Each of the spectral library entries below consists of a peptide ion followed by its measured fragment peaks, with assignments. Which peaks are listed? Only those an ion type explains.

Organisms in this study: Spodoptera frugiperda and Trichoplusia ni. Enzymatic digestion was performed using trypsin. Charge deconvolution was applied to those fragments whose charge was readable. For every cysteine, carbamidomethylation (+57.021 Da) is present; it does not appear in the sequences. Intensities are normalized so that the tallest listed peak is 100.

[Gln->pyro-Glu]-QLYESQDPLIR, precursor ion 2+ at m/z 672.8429
957.503[28] = y8
939.486[12] = y8-H2O
828.458[80] = y7
811.428[4] = y7-NH3
810.457[1] = y7-H2O
741.427[23] = y6
724.396[4] = y6-NH3
613.369[25] = y5
604.258[1] = b5
552.280[1] = y9-NH3^2
517.225[4] = b4
498.340[100] = y4
489.237[1] = a4
481.315[4] = y4-NH3
401.290[1] = y3
388.189[15] = b3
380.143[3] = int YES
362.136[2] = int YES-H2O
360.193[8] = a3
331.126[2] = int SQD
293.113[26] = int YE
288.203[5] = y2
271.176[1] = y2-NH3
265.118[8] = int YE-CO
225.124[1] = b2
216.099[1] = int SQ
211.142[1] = int PL
197.128[5] = a2
175.119[21] = y1
136.076[69] = Imm-Y
How sure: 0.99

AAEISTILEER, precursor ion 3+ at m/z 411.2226
847.459[10] = y7
659.373[9] = y5
546.288[100] = y4
528.276[3] = y4-H2O
433.204[59] = y3
415.195[7] = y3-H2O
385.208[11] = b4
357.215[3] = a4
304.162[34] = y2
287.135[4] = y2-NH3
272.124[25] = b3
244.131[2] = a3
243.134[3] = int EI
225.123[8] = int EI-H2O
215.140[14] = int TI
201.123[4] = int IS
201.087[11] = int AE
197.128[21] = int TI-H2O
187.145[2] = int TI-CO
183.113[19] = int IS-H2O
175.119[24] = y1
173.128[2] = int IS-CO
158.093[8] = y1-NH3
143.082[20] = b2
How sure: 0.99